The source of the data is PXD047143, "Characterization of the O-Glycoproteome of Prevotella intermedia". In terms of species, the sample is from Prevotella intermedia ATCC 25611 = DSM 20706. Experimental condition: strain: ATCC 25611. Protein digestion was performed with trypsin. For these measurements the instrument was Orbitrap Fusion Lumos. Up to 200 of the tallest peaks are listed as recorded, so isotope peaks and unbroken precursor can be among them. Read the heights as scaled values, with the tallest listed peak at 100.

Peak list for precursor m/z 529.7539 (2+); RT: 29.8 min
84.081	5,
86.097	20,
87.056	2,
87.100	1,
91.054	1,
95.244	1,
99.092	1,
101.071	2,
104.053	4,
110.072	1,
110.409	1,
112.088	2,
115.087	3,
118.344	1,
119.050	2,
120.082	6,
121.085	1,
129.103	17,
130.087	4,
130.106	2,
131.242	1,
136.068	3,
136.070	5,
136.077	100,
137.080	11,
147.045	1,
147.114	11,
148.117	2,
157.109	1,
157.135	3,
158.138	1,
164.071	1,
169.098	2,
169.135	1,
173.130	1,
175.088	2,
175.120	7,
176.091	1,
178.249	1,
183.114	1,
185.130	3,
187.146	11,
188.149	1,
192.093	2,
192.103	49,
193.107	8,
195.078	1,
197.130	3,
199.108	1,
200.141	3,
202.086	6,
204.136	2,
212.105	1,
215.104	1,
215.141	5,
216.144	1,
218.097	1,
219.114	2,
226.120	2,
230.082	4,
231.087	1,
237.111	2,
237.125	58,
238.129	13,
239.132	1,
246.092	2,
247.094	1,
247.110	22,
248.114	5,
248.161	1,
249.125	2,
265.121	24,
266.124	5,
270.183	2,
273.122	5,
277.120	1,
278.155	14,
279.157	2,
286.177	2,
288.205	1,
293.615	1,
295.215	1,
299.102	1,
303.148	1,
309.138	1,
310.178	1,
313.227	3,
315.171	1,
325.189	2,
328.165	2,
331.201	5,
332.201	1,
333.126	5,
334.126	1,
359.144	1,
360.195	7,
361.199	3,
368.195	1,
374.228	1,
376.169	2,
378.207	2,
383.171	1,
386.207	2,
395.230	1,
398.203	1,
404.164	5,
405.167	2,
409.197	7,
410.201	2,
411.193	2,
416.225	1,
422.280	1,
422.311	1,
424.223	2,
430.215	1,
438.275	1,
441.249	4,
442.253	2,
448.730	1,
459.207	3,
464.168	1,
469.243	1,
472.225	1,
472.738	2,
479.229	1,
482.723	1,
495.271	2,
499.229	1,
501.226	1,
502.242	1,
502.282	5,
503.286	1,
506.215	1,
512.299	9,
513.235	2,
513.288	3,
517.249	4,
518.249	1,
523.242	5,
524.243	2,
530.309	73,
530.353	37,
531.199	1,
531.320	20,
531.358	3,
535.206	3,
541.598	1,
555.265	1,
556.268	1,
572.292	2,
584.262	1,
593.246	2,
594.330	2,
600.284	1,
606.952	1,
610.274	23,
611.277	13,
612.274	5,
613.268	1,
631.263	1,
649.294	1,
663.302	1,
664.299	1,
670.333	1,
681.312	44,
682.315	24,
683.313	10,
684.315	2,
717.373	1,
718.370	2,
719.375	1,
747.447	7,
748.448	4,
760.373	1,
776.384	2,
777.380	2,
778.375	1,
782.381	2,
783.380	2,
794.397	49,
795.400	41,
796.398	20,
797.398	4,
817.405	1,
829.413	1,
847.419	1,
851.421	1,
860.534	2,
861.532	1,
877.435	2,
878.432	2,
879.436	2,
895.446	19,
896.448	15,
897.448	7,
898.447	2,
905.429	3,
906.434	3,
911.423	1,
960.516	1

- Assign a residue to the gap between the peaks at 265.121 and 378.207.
  The residue matching the gap of 113.086 is leucine or isoleucine (L/I), residue mass 113.084.

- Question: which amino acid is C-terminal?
  K (lysine).

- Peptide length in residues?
  9 residues long.

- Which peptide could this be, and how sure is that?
  #1 YTLASNMMK (almost certain)

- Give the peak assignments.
  84.08,Imm-K-NH3
86.10,Imm-L/I
87.06,Imm-N
87.10,Imm-L/I iso1
104.05,Imm-M
129.10,y1-H2O
130.09,y1-NH3
130.11,y1-H2O iso1
136.08,Imm-Y
137.08,Imm-Y iso1
147.11,y1
148.12,y1 iso1
157.14,internal LA-CO
185.13,internal LA
187.15,internal TL-CO
188.15,internal TL-CO iso1
197.13,internal TL-H2O
202.09,internal SN
215.14,internal TL
216.14,internal TL iso1
218.10,internal NM-CO
237.13,a2
238.13,a2 iso1
239.13,a2 iso2
246.09,internal NM
247.11,b2-H2O
248.11,b2-H2O iso1
265.12,b2
266.12,b2 iso1
273.12,internal ASN
278.16,y2
279.16,y2 iso1
286.18,internal TLA
333.13,internal SNM
334.13,internal SNM iso1
360.20,b3-H2O
361.20,b3-H2O iso1
378.21,b3
386.21,internal LASN
404.16,internal ASNM
405.17,internal ASNM iso1
409.20,y3
410.20,y3 iso1
464.17,internal SNMM
506.22,y4-NH3
523.24,y4
524.24,y4 iso1
593.25,y5-NH3
610.27,y5
611.28,y5 iso1
663.30,y6-H2O
681.31,y6
682.32,y6 iso1
683.31,y6 iso2
684.32,y6 iso3
776.38,y7-H2O
794.40,y7
795.40,y7 iso1
796.40,y7 iso2
797.40,y7 iso3
877.44,y8-H2O
878.43,y8-H2O iso1
895.45,y8
896.45,y8 iso1
897.45,y8 iso2
898.45,y8 iso3

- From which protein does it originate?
  T9SS C-terminal target domain-containing protein (CUB97_06190, A0A2M8M9F7), residues 533 to 541 (shared; other genes: 9).

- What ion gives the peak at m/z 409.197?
  m/z 409.197 is assigned as y3, that is, the last 3 residues (MMK), charge 1+.